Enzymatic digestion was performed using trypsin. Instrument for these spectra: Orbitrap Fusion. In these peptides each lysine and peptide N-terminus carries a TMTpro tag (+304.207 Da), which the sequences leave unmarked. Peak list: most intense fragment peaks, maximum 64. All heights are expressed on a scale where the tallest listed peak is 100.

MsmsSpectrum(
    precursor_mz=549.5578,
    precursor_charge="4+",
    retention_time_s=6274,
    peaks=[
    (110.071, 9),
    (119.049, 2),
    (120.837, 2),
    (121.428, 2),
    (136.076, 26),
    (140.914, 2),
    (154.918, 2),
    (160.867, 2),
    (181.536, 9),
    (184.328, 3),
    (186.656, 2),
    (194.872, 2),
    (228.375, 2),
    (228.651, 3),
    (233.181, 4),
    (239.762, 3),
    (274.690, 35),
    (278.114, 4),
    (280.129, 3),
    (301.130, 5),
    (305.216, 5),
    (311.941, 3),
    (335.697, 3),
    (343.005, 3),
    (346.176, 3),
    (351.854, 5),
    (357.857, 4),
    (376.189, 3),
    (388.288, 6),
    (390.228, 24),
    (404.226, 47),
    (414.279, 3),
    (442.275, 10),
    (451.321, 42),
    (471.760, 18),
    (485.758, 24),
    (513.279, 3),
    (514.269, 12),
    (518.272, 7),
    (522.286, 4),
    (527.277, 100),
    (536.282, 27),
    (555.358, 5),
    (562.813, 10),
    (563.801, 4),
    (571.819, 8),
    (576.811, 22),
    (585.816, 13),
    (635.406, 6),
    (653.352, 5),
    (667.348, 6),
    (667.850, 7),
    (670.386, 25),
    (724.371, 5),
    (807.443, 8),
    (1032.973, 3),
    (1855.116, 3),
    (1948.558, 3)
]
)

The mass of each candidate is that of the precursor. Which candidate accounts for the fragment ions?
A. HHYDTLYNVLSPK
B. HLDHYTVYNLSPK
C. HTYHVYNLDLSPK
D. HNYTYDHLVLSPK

Best fit: B

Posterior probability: 99%
Identified fragments: b6-H2O++ at 527.277, b4++ at 404.226, y1 at 451.321, y2++ at 274.690, b6++ at 536.282, immonium Y at 136.076, b3 at 670.386, b5++ at 485.758, b7-H2O++ at 576.811, b7++ at 585.816, b1 at 442.275, immonium H at 110.071, b4 at 807.443, b8++ 13C at 667.850, b8++ at 667.348, y3 at 635.406, b2 at 555.358, b9++ at 724.371, internal HY at 301.130, intact tag at 305.216, internal YN at 278.114, b6+++ at 357.857, a1 at 414.279, b3++ at 335.697